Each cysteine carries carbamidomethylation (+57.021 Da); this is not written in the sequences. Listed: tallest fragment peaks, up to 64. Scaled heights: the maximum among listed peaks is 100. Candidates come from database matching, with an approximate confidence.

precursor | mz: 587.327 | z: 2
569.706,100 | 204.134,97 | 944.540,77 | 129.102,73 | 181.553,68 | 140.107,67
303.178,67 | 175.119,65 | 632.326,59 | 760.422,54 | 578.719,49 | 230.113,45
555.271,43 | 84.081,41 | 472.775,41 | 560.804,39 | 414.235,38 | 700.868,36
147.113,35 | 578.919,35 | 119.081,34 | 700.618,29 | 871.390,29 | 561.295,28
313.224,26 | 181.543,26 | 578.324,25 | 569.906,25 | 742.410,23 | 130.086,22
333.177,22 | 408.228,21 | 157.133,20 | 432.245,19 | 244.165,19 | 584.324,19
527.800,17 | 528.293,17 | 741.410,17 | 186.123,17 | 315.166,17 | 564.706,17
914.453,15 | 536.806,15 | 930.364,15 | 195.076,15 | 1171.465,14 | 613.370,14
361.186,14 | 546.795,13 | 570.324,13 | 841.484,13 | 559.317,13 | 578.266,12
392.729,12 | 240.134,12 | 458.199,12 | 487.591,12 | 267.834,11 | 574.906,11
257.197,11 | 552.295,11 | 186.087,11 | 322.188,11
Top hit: TQK(prop)KAEVEGK [0.90]
Modified residues: propionylation on K3; Calculated monoisotopic mass: 1172.6401 Da; Bonds covered: 9 of 9; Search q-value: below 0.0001; Protein's organism: Homo sapiens; Residues the ladder does not order: none
Peak identities:
y(1)	147.113
y(2)	204.134
y(3)	333.177
y(4)	432.245
y(5)	561.295
y(6)	632.326
y(7)	760.422
y(8)	944.540
y(8)^2	472.775
y(9)^2	536.806
b(2)	230.113
b(3)	414.235
b(5)	613.370
b(6)	742.410
b(7)	841.484
y(1)-H2O	129.102
y(1)-NH3	130.086
y(2)-H2O	186.123
y(3)-H2O	315.166
y(9)-H2O^2	527.800
y(9)-NH3^2	528.293
precursor-H2O^2	578.324
K-NH3 immonium	84.081

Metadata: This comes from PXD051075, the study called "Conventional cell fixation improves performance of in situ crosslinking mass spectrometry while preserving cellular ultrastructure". The study covers Escherichia coli and Homo sapiens. Sample conditions: strain: A549; material: cells; treatment: 4% formaldehyde fixation; dose: 1 mM labeling reagent; time: 30 min labeling; medium: Ham's F-12K with 10% FBS. Digestion of the proteins employed trypsin. The peptide ions were fragmented by HCD; the mass spectrometer was Orbitrap Eclipse.